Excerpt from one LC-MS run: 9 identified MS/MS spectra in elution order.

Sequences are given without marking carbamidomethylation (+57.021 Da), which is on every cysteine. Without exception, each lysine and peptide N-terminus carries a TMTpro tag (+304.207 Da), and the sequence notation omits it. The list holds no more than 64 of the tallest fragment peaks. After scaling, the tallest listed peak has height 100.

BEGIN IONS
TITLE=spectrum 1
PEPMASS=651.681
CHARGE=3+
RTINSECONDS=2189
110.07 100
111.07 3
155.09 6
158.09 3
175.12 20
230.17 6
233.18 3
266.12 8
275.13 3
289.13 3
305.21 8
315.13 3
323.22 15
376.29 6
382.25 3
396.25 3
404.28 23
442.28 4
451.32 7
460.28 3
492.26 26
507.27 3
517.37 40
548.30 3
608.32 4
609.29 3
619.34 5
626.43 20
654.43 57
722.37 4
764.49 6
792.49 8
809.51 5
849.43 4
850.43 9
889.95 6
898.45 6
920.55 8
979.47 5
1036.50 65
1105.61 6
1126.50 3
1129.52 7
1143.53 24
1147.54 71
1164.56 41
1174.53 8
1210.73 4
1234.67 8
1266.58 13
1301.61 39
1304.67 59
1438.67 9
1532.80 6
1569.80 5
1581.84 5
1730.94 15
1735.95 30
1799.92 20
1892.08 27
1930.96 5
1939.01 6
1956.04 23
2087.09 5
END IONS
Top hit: VLHHQGEQLDSVMR - confident
PTMs: only the fixed ones
Chemical formula: C77[13C]7H138N24[15N]2O25S
Protein match: Synaptosomal-associated protein 47 (Snap47, Q6P6S0)
Stretches of unproven order: G6-E7, Q8-D10, S11-M13
Ions assigned:
175.12: y1
492.26: y4
404.28: b1
517.37: b2
654.43: b3
396.25: b4^2
460.28: b5^2
1105.61: b7
158.09: y1-NH3
289.13: y2-NH3
376.29: a1
626.43: a3
315.13: internal-QGE
110.07: Imm-H
305.21: intact tag

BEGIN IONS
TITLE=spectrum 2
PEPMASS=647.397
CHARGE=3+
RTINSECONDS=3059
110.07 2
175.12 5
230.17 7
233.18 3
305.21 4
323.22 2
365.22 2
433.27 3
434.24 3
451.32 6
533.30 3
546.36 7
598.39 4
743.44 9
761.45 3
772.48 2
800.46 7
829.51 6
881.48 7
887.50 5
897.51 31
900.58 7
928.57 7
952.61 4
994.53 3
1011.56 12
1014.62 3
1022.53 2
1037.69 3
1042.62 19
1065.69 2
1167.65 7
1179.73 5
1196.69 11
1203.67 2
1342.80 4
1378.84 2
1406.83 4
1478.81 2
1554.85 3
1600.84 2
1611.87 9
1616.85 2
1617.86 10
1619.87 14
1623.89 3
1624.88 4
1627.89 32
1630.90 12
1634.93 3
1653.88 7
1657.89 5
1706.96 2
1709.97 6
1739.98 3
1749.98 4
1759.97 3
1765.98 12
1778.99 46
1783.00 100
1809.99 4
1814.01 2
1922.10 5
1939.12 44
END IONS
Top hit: KQSINYFK - probable
PTMs: only the fixed ones
Chemical formula: C72[13C]21H149N15[15N]6O22
Stretches of unproven order: Q2-S3
Ions assigned:
451.32: y1
598.39: y2
761.45: y3
1203.67: y7
952.61: b3
1065.69: b4
1179.73: b5
1342.80: b6
743.44: y3-H2O
1037.69: a4
305.21: intact tag

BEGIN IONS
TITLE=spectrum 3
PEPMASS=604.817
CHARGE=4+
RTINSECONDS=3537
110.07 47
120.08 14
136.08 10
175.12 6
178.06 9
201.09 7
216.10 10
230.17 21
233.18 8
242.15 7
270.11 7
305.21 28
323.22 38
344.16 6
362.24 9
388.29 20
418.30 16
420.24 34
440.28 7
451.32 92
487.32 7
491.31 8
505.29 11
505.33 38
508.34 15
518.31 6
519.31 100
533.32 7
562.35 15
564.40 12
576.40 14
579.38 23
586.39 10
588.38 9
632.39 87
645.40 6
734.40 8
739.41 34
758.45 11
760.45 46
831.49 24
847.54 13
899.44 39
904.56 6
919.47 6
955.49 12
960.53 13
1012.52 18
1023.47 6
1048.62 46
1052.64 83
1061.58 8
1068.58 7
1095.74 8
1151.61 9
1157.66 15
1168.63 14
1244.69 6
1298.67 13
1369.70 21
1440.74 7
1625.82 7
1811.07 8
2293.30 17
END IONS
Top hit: DVLQAETSQQLCCQK - confident
PTMs: only the fixed ones
Chemical formula: C88[13C]14H172N24[15N]4O34S2
Protein match: Sorting nexin (Snx6, F7FPM8)
Stretches of unproven order: S8-Q10
Ions assigned:
451.32: y1
579.38: y2
739.41: y3
899.44: y4
1012.52: y5
420.24: b1
519.31: b2
632.39: b3
760.45: b4
831.49: b5
960.53: b6
1061.58: b7
562.35: y2-NH3
491.31: a2
201.09: internal-AE
216.10: internal-SQ
242.15: internal-LQ
344.16: internal-SQQ
305.21: intact tag

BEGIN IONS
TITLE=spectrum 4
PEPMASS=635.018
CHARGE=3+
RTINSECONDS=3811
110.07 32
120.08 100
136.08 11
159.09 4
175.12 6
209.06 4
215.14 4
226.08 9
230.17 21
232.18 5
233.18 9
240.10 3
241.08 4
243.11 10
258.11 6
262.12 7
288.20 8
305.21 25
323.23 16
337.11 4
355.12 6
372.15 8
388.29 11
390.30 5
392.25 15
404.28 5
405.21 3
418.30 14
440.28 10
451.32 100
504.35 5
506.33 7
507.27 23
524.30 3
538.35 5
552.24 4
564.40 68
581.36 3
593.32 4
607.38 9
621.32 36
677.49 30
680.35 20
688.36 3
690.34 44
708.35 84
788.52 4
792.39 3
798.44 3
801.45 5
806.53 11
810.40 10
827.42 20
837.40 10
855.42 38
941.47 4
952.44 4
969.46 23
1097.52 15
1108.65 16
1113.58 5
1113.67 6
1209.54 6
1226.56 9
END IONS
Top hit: SDNSFNQELLK - confident
PTMs: only the fixed ones
Chemical formula: C71[13C]14H137N17[15N]4O27
Protein match: DENN domain containing 4A (Dennd4a, D4A518)
Stretches of unproven order: none
Ions assigned:
451.32: y1
564.40: y2
677.49: y3
806.53: y4
392.25: b1
507.27: b2
621.32: b3
708.35: b4
855.42: b5
969.46: b6
1097.52: b7
1226.56: b8
788.52: y4-H2O
690.34: b4-H2O
837.40: b5-H2O
952.44: b6-NH3
1209.54: b8-NH3
593.32: a3
680.35: a4
827.42: a5
941.47: a6
240.10: internal-QE-H2O
243.11: internal-NQ
258.11: internal-QE
262.12: internal-FN
372.15: internal-NQE
120.08: Imm-F
305.21: intact tag

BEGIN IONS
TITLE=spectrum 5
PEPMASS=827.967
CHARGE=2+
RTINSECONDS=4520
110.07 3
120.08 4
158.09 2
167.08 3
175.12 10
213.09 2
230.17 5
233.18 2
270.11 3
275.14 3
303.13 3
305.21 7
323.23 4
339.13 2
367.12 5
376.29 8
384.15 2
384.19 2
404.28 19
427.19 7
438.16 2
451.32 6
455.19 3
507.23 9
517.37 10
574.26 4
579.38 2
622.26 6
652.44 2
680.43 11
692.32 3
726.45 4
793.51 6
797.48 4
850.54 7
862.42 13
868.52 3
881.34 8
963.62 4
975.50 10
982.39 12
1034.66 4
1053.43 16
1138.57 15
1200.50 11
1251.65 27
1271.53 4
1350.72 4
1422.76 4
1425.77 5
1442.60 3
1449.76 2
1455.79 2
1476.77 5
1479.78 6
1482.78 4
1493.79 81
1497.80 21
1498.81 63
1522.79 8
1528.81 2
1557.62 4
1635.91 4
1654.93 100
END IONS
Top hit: VLYIGLACNTAR - confident
PTMs: only the fixed ones
Chemical formula: C67[13C]7H124N18[15N]2O20S
Protein match: Major facilitator superfamily domain-containing protein 6 (Mfsd6, A6INV8)
Stretches of unproven order: C8-A11
Ions assigned:
175.12: y1
692.32: y6
862.42: y8
975.50: y9
1138.57: y10
1251.65: y11
404.28: b1
517.37: b2
680.43: b3
793.51: b4
850.54: b5
963.62: b6
1034.66: b7
158.09: y1-NH3
376.29: a1
652.44: a3
1654.93: parent
305.21: intact tag

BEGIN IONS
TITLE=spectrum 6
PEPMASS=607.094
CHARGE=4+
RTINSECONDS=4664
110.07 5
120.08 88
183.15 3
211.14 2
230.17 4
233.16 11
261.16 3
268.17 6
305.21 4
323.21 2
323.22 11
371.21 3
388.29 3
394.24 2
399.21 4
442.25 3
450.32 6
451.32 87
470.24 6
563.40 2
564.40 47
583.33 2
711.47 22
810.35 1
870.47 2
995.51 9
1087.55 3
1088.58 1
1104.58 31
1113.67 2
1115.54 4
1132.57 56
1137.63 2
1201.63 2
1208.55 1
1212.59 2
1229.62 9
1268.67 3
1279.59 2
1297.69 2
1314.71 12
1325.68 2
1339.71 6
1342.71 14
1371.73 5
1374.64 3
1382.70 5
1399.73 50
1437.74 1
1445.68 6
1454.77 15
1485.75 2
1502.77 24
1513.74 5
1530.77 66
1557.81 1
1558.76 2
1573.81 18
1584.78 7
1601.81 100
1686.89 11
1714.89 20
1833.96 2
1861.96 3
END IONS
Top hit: FDLSNNHPLGMAIFLK - confident
PTMs: only the fixed ones
Chemical formula: C100[13C]14H179N23[15N]4O28S
Protein match: Fatty acid synthase (Fasn, P12785)
Stretches of unproven order: F1-N6
Ions assigned:
451.32: y1
564.40: y2
711.47: y3
995.51: b6
1132.57: b7
1229.62: b8
1342.71: b9
1399.73: b10
1530.77: b11
1601.81: b12
1714.89: b13
1861.96: b14
1115.54: b7-NH3
1212.59: b8-NH3
1325.68: b9-NH3
1382.70: b10-NH3
1513.74: b11-NH3
1584.78: b12-NH3
1104.58: a7
1201.63: a8
1314.71: a9
1371.73: a10
1502.77: a11
1573.81: a12
1686.89: a13
1833.96: a14
183.15: internal-PL-CO
211.14: internal-PL
233.16: internal-IF-CO
261.16: internal-IF
268.17: internal-PLG
399.21: internal-PLGM
470.24: internal-PLGMA
583.33: internal-PLGMAI
110.07: Imm-H
120.08: Imm-F
305.21: intact tag

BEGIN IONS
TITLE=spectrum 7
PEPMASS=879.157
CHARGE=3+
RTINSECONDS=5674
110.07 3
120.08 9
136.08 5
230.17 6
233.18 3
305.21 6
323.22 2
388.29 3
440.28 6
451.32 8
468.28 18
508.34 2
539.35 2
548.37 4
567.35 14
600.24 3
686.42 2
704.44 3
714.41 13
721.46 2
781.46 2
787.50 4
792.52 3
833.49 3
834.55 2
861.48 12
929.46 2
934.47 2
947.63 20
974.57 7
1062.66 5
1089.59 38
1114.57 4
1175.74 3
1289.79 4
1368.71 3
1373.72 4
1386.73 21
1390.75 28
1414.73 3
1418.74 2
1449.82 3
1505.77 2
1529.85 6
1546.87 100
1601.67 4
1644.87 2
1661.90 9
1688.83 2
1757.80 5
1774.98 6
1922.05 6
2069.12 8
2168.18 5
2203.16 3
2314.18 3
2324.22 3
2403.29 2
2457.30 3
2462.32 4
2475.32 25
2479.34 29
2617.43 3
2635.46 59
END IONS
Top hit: YVFFLDPCNLDLINRK - confident
PTMs: only the fixed ones
Chemical formula: C110[13C]14H193N25[15N]4O31S
Protein match: Choline transporter-like protein 1 (Slc44a1, Q8VII6)
Stretches of unproven order: N14-R15
Ions assigned:
451.32: y1
721.46: y3
834.55: y4
947.63: y5
1062.66: y6
1175.74: y7
1289.79: y8
1449.82: y9
1546.87: y10
1661.90: y11
1774.98: y12
1922.05: y13
2069.12: y14
2168.18: y15
468.28: b1
567.35: b2
714.41: b3
861.48: b4
974.57: b5
1089.59: b6
1688.83: b11
704.44: y3-NH3
1529.85: y10-NH3
1644.87: y11-NH3
440.28: a1
539.35: a2
686.42: a3
833.49: a4
2635.46: parent
600.24: internal-PCNLD
120.08: Imm-F
136.08: Imm-Y
305.21: intact tag

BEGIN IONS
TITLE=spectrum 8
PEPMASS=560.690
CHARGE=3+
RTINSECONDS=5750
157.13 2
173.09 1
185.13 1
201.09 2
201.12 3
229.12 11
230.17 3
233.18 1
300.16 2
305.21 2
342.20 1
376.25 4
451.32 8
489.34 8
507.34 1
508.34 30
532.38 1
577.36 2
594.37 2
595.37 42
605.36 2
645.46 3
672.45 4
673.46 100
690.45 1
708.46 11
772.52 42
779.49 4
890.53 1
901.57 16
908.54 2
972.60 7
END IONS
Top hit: LAALVLQESK - probable
PTMs: only the fixed ones
Chemical formula: C64[13C]14H136N14[15N]4O21
Protein match: FERM domain containing 4B (Frmd4b, A0A8I5ZUV5)
Stretches of unproven order: L1-A2, A3-L4, L6-S9
Ions assigned:
451.32: y1
908.54: y5
489.34: b2
673.46: b4
772.52: b5
890.53: y5-H2O
532.38: a3
645.46: a4
157.13: internal-AL-CO
185.13: internal-AL
305.21: intact tag

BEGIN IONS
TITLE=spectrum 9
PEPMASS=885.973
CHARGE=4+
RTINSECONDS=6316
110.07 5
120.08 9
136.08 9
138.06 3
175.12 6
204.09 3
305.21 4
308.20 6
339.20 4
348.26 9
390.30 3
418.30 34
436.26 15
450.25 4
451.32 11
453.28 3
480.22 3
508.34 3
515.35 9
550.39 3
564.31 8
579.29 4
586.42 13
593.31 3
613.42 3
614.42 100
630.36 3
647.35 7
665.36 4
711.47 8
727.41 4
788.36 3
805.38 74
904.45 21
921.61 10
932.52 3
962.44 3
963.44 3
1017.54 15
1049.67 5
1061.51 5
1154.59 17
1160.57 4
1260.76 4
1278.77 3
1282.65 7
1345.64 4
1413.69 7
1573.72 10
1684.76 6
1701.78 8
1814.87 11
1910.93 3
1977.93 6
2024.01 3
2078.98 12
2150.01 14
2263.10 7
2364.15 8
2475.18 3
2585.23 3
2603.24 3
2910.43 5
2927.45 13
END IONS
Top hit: LPVPPLQQTLATYLQCMQHLVPEEQFR - confident
PTMs: only the fixed ones
Chemical formula: C154[13C]7H255N39[15N]2O44S2
Protein match: Choline O-acetyltransferase (Chat, P32738)
Stretches of unproven order: P5-L6, P22-E23, Q25-F26
Ions assigned:
175.12: y1
450.25: y3
579.29: y4
805.38: y6
904.45: y7
1017.54: y8
1154.59: y9
1282.65: y10
1413.69: y11
1573.72: y12
1701.78: y13
1814.87: y14
1977.93: y15
2078.98: y16
2150.01: y17
2263.10: y18
2364.15: y19
2927.45: y24
418.30: b1
515.35: b2
614.42: b3
711.47: b4
921.61: b6
1049.67: b7
1278.77: b9
788.36: y6-NH3
1684.76: y13-NH3
2475.18: y20-NH3
2603.24: y21-NH3
2910.43: y24-NH3
1260.76: b9-H2O
390.30: a1
586.42: a3
308.20: internal-PPL
339.20: internal-PLQ
436.26: internal-PPLQ
564.31: internal-PPLQQ
665.36: internal-PPLQQT
110.07: Imm-H
120.08: Imm-F
136.08: Imm-Y
305.21: intact tag

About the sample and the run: Sample species: Rattus norvegicus. Experimental condition: material: hippocampus; time: young adult (8 weeks old at start); tmt mix: ethanol gavage and water gavage rats; fraction: 22. The proteins had been digested by trypsin. Mass spectrometer: Q Exactive HF.